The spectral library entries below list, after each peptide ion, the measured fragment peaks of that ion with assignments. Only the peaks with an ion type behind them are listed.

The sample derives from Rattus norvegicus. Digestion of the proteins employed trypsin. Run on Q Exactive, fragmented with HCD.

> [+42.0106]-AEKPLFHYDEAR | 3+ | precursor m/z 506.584
[158.093:25] y1-NH3;
[175.119:100] y1;
[246.156:54] y2;
[375.202:26] y3;
[395.678:30] y6^2;
[490.224:39] y4;
[574.282:42] y9^2;
[638.326:35] y10^2;
[653.289:94] y5;
[728.399:16] b6;
[790.348:48] y6;
[937.418:39] y7
Conf.: firm, 99%